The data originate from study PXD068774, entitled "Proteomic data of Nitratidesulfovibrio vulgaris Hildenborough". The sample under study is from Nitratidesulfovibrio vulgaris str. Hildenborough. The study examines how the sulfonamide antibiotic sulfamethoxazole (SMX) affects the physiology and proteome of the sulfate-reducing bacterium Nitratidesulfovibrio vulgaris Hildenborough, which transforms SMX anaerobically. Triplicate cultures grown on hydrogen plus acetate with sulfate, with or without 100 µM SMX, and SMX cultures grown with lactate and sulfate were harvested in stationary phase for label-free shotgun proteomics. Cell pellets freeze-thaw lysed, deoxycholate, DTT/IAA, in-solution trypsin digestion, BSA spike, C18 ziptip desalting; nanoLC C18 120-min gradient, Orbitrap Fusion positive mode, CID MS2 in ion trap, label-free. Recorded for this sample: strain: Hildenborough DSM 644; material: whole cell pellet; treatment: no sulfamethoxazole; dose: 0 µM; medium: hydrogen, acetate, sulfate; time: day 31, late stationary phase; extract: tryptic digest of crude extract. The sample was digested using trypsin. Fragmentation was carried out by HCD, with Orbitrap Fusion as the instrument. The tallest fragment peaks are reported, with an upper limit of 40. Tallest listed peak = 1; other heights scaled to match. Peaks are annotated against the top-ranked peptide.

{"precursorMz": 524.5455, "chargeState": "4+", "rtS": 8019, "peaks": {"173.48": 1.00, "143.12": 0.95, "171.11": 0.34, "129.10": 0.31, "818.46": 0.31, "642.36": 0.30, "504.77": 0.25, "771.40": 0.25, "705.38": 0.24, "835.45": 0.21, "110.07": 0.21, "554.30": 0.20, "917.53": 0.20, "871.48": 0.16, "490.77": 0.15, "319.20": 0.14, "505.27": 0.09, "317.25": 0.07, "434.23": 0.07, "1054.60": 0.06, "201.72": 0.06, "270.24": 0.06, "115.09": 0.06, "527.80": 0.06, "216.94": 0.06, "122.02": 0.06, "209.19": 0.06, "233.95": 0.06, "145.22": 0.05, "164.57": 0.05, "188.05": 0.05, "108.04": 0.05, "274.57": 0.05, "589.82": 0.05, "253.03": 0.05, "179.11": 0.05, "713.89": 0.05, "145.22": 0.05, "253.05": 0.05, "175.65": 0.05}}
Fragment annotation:
- y3, 319.20
- y4, 434.23
- y5, 505.27
- y7, 705.38
- y8, 818.46
- y9, 917.53
- y10, 1054.60
- y10²⁺, 527.80
- y13²⁺, 713.89
- y14²⁺, 771.40
- y15²⁺, 835.45
- y18³⁺, 642.36
- b2, 171.11
- b11²⁺, 589.82
- y1-H2O, 129.10
- a2, 143.12
- imm H, 110.07
Assignment: AVAALKDVC[Carbamidomethyl]IHVISLADTAK - 99%
Modified residues: carbamidomethylation on C9 | Chemical formula: C92H159N25O28S | Mass error: +1.0 ppm | Protein: OmpA family protein (DVU_1422, Q72C62) | Residues: 175-194 | Species: Nitratidesulfovibrio vulgaris | Stretches of unproven order: A1-V2, A3-L5, V8-I10, S14-L15, T18-K20